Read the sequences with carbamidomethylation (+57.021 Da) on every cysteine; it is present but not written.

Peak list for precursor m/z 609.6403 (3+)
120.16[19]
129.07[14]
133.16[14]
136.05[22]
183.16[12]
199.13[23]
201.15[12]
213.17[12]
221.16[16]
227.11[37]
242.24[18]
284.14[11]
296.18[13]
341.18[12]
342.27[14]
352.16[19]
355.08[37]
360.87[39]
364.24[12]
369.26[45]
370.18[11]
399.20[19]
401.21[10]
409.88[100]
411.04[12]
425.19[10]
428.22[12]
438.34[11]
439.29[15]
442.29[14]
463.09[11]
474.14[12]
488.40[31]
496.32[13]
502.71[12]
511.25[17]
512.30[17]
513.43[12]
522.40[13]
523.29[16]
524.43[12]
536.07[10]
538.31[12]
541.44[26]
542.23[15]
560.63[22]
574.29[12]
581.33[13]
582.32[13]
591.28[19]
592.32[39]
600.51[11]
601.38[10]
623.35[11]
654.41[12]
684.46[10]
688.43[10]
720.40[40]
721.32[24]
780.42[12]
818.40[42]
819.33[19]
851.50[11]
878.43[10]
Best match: LSLQVIEPEPGQS(+79.97)PPR (very high, 99%)
Monoisotopic mass: 1825.8975 Da | Precursor mass error: +0.8 ppm | Matched intensity: 36% | Bonds covered: 7 of 15 | Protein: Phospholipid phosphatase-related protein type 4 (PLPPR4, Q7Z2D5) | Position in protein: 460-475 | Measured neutral mass: 1825.899 Da
Ion assignments:
y3	369.26
y4	536.07
y7	818.40
y7++	409.88
b2	201.15
b4	442.29
b5	541.44
b6	654.41
y4-H3PO4	438.34
y6-H3PO4	623.35
y7-H3PO4	720.40
y7-H3PO4++	360.87
b2-H2O	183.16
b3-H2O	296.18
y8++ or y9-H3PO4++	474.14
y3 13C	370.18
y7 13C	819.33

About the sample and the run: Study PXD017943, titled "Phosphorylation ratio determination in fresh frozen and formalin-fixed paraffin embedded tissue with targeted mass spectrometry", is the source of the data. Sample organism: Homo sapiens. Sample details: material: fresh frozen brain tissue; clinical group: normal brain. Analysis was carried out on Orbitrap Fusion Lumos. Fragment tolerance: 0.5 m/z.